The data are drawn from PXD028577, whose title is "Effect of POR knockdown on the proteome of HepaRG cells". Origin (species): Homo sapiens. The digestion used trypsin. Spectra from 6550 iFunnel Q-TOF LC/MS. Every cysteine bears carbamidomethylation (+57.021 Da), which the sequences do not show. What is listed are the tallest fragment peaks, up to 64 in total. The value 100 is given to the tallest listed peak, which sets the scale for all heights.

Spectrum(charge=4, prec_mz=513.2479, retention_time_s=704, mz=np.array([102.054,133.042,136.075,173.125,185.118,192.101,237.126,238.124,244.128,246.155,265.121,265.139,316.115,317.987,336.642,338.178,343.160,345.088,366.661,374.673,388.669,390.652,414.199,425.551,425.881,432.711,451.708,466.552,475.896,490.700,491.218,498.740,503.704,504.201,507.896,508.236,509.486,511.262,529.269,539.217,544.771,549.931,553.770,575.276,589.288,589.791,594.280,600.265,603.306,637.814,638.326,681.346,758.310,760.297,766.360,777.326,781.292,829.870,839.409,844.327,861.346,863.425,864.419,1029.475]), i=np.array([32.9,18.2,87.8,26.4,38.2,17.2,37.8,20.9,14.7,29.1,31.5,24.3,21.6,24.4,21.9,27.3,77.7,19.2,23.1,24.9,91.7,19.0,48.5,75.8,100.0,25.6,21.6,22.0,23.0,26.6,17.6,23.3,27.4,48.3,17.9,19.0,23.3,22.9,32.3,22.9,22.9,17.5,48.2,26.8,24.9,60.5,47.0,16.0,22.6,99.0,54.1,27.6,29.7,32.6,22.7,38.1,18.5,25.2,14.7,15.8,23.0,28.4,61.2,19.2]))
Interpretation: KREDCSPADKPYIDEAR, probability 99%
Mass error: +1.9 ppm
Explained intensity: 45%
Bonds covered: 9 of 16
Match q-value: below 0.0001
From protein: Carboxymethylenebutenolidase homolog (CMBL, Q96DG6)
Protein positions: 218-234
Taxon: Homo sapiens
Precursor neutral mass: 2048.962 Da
Peak identities: 102.054 (E immonium) | 133.042 (C(cam) immonium) | 136.075 (Y immonium) | 246.155 (y2) | 265.139 (b4²⁺) | 336.642 (b5-NH3²⁺) | 388.669 (b6²⁺) | 425.551 (y11³⁺) | 425.881 (y11³⁺ isotope) | 507.896 (y13³⁺) | 511.262 (b4-H2O) | 529.269 (b4) | 544.771 (y9-H2O²⁺) | 553.770 (y9²⁺) | 589.288 (y10²⁺) | 594.280 (b10²⁺) | 603.306 (y5) | 637.814 (y11²⁺) | 681.346 (y12²⁺) | 758.310 (b6-H2O) | 766.360 (y6) | 829.870 (b14-NH3²⁺) | 863.425 (y7)